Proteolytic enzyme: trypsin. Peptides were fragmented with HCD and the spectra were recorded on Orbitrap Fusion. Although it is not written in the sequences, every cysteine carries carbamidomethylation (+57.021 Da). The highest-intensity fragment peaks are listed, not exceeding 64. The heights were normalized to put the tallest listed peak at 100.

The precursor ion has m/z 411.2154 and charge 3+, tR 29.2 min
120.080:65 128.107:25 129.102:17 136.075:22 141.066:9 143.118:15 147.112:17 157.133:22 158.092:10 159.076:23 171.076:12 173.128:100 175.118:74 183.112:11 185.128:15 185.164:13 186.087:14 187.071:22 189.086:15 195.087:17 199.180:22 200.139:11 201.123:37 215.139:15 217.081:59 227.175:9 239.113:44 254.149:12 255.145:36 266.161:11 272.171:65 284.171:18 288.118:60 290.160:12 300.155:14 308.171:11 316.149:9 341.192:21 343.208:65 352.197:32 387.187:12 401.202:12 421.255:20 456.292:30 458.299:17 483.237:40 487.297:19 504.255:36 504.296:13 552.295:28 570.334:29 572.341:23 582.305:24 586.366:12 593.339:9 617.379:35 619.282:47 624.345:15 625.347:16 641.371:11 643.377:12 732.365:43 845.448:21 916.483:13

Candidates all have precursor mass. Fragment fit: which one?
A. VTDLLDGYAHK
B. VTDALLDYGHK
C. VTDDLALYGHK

B. The number of matched b and y ions is 5 for A, 11 for B and 7 for C.

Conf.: confident, 99%
Assignments: 173.128 [a2]; 288.118 [internal-TDA]; 619.282 [y5]; 732.365 [y6]; 201.123 [b2]; 504.255 [y4]; 136.075 [imm. Y]; 341.192 [y3]; 845.448 [y7]; 284.171 [y2]; 129.102 [y1-H2O]; 147.112 [y1]; 300.155 [internal-DAL]; 916.483 [y8]; 387.187 [b4]; 401.202 [internal-TDAL]; 183.112 [b2-H2O]; 266.161 [y2-H2O]; 316.149 [b3]